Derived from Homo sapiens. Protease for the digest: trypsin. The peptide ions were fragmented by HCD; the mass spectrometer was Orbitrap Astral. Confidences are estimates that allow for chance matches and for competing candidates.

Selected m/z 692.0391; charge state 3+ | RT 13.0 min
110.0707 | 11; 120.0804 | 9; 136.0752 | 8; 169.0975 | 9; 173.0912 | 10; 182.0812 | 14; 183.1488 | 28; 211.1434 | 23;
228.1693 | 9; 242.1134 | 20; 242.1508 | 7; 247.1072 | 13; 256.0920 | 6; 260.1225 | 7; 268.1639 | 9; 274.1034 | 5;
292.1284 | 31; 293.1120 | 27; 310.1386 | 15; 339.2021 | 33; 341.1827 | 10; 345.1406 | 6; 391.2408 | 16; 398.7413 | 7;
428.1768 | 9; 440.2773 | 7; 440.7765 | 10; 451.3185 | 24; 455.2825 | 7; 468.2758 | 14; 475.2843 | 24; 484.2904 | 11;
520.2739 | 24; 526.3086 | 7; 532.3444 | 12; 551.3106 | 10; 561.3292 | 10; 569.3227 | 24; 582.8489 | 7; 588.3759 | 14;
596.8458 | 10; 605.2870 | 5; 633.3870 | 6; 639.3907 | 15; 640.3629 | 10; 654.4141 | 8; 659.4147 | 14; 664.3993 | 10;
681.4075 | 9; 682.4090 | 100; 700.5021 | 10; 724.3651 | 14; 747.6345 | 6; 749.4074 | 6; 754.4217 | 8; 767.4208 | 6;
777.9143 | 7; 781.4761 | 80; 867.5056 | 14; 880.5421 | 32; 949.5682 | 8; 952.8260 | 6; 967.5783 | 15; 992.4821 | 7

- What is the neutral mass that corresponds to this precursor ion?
  That works out to 2073.095 Da: (m/z − 1.00728) × 3.

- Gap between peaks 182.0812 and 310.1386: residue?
  Subtraction gives 128.0574, which matches the residue mass of glutamine (Q) (128.0586).

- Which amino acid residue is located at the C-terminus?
  Tyrosine (Y).

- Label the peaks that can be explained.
  182.08 y1 | 310.14 y2 | 520.27 y4 | 468.28 b1 | 569.32 b2 | 682.41 b3 | 781.48 b4 | 880.54 b5 | 967.58 b6 | 292.13 y2-H2O | 293.11 y2-NH3 | 551.31 b2-H2O | 664.40 b3-H2O | 949.57 b6-H2O | 440.28 a1 | 654.41 a3 | 169.10 internal AP | 173.09 internal AT | 183.15 internal PL-CO | 211.14 internal PL | 242.11 internal SAT-H2O | 242.15 internal LQ | 256.09 internal ASD-H2O | 260.12 internal SAT | 274.10 internal ASD | 339.20 internal PLQ | 345.14 internal ASDA | 136.08 immonium Y

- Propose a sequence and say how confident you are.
  [TMTpro]-YTIVVSATASDAAPLQY, almost certain, 99%

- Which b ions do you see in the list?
  b1, b2, b3, b4, b5 and b6.